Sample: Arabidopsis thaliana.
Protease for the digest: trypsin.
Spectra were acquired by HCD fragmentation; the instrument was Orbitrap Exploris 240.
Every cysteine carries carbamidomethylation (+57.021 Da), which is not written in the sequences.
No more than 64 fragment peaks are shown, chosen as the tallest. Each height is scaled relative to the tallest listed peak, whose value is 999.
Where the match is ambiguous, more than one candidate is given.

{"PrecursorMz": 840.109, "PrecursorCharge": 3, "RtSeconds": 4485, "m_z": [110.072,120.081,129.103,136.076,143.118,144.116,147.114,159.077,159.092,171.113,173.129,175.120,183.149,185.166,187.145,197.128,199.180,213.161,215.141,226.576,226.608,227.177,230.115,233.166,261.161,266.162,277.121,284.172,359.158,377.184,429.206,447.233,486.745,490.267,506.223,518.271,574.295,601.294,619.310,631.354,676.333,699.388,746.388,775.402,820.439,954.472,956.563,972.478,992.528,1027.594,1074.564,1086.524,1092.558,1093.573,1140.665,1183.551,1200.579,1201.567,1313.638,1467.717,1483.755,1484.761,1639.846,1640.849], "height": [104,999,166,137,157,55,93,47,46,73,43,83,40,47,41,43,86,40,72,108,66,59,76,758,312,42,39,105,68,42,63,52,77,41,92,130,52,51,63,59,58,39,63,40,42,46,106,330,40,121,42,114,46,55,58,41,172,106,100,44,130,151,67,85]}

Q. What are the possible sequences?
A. FLTGAEFIGVGLLNNPEDIAYHK (0.99)

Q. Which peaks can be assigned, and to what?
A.
ion	m/z
immonium F	120.081
a2	233.166
y8	972.478
b2	261.161
y10	1200.579
y1-H2O	129.103
int IG-CO	143.118
y13 isotope	1484.761
immonium Y	136.076
y4	518.271
y13	1483.755
y9	1086.524
y2	284.172
immonium H	110.072
y11	1313.638
y1	147.114
int LL-CO	199.180
y15 isotope	1640.849
y8++	486.745
int TGA	230.115
int IG	171.113
int LT	215.141
int TGAE	359.158
y15	1639.846
y6	746.388
b6	619.310
y7-H2O++	429.206
int LL	227.177
y5	631.354
y3	447.233
b6-H2O	601.294
int TG	159.077
y8-H2O	954.472
b11	1092.558
int LT-H2O	197.128
y15++	820.439
b11-H2O	1074.564
y2-H2O	266.162
b5	490.267
y10-NH3	1183.551
int LT-CO	187.145
int EF	277.121

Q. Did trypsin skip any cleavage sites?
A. The peptide contains none.